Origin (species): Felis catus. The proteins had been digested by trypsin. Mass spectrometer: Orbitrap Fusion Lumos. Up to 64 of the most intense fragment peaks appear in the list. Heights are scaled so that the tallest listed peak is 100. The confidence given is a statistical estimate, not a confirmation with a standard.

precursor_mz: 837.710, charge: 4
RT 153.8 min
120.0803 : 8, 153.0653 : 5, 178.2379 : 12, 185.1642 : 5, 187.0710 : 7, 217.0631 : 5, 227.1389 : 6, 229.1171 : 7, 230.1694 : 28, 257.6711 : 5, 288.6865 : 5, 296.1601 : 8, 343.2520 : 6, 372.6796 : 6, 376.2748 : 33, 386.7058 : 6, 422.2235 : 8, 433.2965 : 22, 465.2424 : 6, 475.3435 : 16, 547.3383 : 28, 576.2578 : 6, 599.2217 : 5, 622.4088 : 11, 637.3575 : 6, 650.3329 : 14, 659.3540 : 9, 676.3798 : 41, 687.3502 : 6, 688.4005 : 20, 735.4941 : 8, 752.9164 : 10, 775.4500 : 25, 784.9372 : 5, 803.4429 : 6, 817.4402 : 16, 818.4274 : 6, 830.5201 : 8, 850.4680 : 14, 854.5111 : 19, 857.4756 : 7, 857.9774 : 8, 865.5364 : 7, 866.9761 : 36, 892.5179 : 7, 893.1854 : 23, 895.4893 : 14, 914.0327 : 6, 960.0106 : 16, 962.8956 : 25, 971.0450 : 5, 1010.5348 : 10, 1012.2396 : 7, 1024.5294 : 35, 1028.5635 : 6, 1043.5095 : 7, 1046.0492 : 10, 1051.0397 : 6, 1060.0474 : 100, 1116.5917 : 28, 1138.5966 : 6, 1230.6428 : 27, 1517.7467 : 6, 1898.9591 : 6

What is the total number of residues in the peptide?
Length: 25 residues.

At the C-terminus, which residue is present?
It is lysine (K).

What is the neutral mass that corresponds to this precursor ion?
Applying (m/z − 1.00728) × 4 yields 3346.811 Da.

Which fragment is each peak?
m/z 120.0803: immonium F
m/z 187.0710: internal GE
m/z 229.1171: internal EV
m/z 230.1694: cleaved tag
m/z 376.2748: y1
m/z 433.2965: y2
m/z 547.3383: y3
m/z 650.3329: b4
m/z 659.3540: y4-NH3
m/z 676.3798: y4
m/z 688.4005: b9++
m/z 752.9164: b10++
m/z 775.4500: y5
m/z 817.4402: b11++
m/z 818.4274: b6
m/z 857.9774: y14++
m/z 866.9761: b12++
m/z 895.4893: b13++
m/z 960.0106: b14++
m/z 1024.5294: b15++
m/z 1051.0397: b16-H2O++
m/z 1060.0474: b16++
m/z 1116.5917: b17++
m/z 1230.6428: b19++

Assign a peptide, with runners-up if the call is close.
[TMT6plex]-SGFEPASLK[TMT6plex]EEVGEEAIVELVENGK[TMT6plex]
Estimated confidence: 99%

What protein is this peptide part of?
Myosin-9 (MYH9, A0ABI7YXZ1), residues 39 to 63.

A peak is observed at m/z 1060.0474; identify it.
m/z 1060.0474 is labelled b16++, which refers to the first 16 residues (SGFEPASLKEEVGEEA), charge 2+.